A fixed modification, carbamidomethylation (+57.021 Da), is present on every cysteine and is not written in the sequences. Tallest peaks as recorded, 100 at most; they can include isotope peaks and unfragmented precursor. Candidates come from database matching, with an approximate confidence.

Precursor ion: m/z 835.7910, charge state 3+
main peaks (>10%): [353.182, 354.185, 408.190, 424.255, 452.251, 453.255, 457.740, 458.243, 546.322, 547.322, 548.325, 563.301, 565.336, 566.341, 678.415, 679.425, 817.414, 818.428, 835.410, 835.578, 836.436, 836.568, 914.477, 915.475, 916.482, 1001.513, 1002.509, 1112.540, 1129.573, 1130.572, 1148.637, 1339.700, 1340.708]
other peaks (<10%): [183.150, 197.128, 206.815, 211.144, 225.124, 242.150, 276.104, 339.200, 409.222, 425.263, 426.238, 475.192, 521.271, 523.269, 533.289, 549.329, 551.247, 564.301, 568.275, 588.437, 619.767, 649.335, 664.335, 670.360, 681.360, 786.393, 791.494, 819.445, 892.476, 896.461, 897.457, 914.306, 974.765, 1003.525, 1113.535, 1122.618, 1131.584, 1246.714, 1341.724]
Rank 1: QLQVLLLENNPLQSPPAQICTK selected as M+1 (likely, 80%); or Q(deam)LQVLLLENNPLQSPPAQICTK (unlikely, 5%)
Interpreted peaks, taking the likeliest candidate: int. PL-CO 183.150, int. PL 211.144, b2-NH3 225.124, b2 242.150, int. PLQ 339.200, b3-NH3 353.182, b3-NH3 M+1 354.185, y3 408.190, y7++ 409.222, int. PLQS 426.238, b4-NH3 452.251, b4-NH3 M+1 453.255, y8++ 457.740, y8++ M+1 458.243, y4 521.271, b5-NH3 565.336, b5-NH3 M+1 566.341, y5 649.335, y12++ 670.360, b6-NH3 678.415, b7-NH3 791.494, y7 817.414, y8-H2O 896.461, y8-H2O M+1 897.457, y8 914.477, y8 M+1 915.475, y8 M+2 916.482, y9 1001.513, y9 M+1 1002.509, y10-NH3 1112.540, y10-NH3 M+1 1113.535, y10 1129.573, y10 M+1 1130.572, y10 M+2 1131.584, b10-NH3 1148.637, y12 1339.700, y12 M+1 1340.708

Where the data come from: The analysed material came from Homo sapiens. Recorded for this sample: strain: U2OS; treatment: hydroxyurea; time: 24 h; extract: His10-SUMO-2 conjugate purification (denaturing). Proteolysis was carried out with trypsin. Fragmentation: HCD.